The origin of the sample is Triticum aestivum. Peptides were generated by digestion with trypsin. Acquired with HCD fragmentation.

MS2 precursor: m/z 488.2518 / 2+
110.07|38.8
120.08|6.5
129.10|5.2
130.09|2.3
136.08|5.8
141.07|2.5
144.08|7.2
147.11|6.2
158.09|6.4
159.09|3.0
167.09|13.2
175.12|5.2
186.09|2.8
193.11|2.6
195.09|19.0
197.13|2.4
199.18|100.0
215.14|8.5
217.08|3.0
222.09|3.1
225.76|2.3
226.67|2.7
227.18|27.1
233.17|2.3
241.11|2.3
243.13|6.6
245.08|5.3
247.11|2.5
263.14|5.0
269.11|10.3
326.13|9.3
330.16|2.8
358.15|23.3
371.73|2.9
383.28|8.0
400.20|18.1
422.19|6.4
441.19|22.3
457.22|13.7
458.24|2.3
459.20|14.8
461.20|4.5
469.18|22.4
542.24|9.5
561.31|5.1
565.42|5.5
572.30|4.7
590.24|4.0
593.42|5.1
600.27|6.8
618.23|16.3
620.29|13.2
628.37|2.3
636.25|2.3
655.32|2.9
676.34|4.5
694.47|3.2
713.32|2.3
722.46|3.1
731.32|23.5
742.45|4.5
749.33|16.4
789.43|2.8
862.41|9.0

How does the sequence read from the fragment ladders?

The precursor ion (m/z 488.2518, charge 2+) has a neutral mass of 974.489 Da.

In the y series, reading runs from the C-terminus and begins at water plus a proton (19.018):
y2 263.14: +244.12 = a gap that fits F + P, or L/I + M (order open)
y3 400.20: +137.06 = H
y4 457.22: +57.02 = G
y5 620.29: +163.07 = Y
y6 749.33: +129.04 = E
y7 862.41: +113.08 = L/I
Whole peptide (MH+) minus the last y ion: 113.09 = L/I

Putting the steps together: LLEYGH[gap 244.12]. This is not a full sequence. Mass does not tell L from I, so L stands for either.

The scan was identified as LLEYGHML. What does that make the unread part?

- ML: calculated 244.125, observed 244.12
The whole peptide comes to 974.490 Da, against 974.489 measured.

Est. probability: 0.99
Fragment matches: y2 (263.14) | y3 (400.20) | y4 (457.22) | y5 (620.29) | y6 (749.33) | y7 (862.41) | b2 (227.18) | y6-H2O (731.32) | a2 (199.18) | int(GH-CO) (167.09) | int(GH) (195.09) | int(LE-CO) (215.14) | int(HM-CO) (241.11) | int(LE) (243.13) | int(HM) (269.11) | int(GHM) (326.13) | int(YGH) (358.15) | imm. H (110.07) | imm. Y (136.08)